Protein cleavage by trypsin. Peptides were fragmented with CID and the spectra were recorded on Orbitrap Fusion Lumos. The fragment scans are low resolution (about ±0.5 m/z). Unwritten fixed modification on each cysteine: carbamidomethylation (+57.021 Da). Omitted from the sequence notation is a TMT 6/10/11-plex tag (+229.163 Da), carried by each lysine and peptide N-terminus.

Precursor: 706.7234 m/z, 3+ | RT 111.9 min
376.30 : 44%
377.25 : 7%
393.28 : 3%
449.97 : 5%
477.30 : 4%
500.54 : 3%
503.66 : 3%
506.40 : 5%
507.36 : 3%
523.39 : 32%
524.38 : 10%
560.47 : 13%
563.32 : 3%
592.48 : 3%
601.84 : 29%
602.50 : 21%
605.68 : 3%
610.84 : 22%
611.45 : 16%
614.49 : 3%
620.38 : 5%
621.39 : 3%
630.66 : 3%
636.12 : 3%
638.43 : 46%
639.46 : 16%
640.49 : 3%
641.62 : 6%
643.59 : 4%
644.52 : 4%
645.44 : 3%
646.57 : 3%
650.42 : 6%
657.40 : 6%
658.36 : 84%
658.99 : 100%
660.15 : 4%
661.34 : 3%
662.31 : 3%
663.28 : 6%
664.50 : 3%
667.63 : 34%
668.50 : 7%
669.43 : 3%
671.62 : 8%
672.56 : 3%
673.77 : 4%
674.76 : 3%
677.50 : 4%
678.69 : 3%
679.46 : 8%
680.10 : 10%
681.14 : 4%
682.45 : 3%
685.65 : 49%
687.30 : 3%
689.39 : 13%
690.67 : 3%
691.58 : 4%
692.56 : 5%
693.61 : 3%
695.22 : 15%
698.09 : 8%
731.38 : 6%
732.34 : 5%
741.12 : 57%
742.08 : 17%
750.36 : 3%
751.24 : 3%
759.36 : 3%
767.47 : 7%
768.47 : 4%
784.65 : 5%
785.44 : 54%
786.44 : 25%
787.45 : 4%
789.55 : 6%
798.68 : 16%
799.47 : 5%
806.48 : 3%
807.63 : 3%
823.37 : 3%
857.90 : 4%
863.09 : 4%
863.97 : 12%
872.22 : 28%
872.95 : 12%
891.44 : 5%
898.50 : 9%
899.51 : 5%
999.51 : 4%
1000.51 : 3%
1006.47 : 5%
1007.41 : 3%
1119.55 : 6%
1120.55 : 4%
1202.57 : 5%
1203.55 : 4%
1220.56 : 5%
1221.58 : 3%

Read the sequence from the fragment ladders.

Given a precursor m/z of 706.7234 and a charge of 3+, the neutral mass equals 2117.148 Da.

The y ladder begins at 19.018 (water plus a proton) and is read from the C-terminus:
y1 376.30: +357.28 = K(+229.16)
y2 523.39: +147.09 = F
y3 638.43: +115.04 = D
y4 785.44: +147.01 = F
y5 898.50: +113.06 = L/I
y6 999.51: +101.01 = T
Remaining mass between the last y ion and MH+: 1118.65 = an open gap

b-ion series, N-terminus onward, starting at 1.007 (a proton):
b(n) 563.32: +562.31 = possibly F + W, or M(+15.99) + W, after taking off the terminal +229.16 (order not shown)
b(n) 731.38: +168.06 = possibly A + P (order not shown)
b(n) 891.44: +160.06 = C(+57.02)
b(n) 1006.47: +115.03 = D
b(n) 1119.55: +113.08 = L/I
b(n) 1220.56: +101.01 = T

Putting the steps together: [562.31][168.06]CDLTLFDFK. This is not a full sequence. L is written for L/I.

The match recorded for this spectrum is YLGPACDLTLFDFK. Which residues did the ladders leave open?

562.31: [TMT6plex]-YLG, 562.332 by calculation
168.06: PA, 168.090 by calculation
Whole peptide: calculated 2117.127 Da, measured 2117.148.

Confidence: confident
Peak labels: 376.30 y(1), 377.25 y(1)+i, 523.39 y(2), 524.38 y(2)+i, 560.47 b(8)²⁺, 563.32 b(3), 601.84 b(9)-H2O²⁺, 610.84 b(9)²⁺, 638.43 y(3), 639.46 y(3)+i, 658.36 b(10)-H2O²⁺, 667.63 b(10)²⁺, 731.38 b(5), 741.12 b(11)²⁺, 785.44 y(4), 786.44 y(4)+i, 798.68 b(12)²⁺, 872.22 b(13)²⁺, 891.44 b(6), 898.50 y(5), 899.51 y(5)+i, 999.51 y(6), 1006.47 b(7), 1007.41 b(7)+i, 1119.55 b(8), 1120.55 b(8)+i, 1220.56 b(9), 1221.58 b(9)+i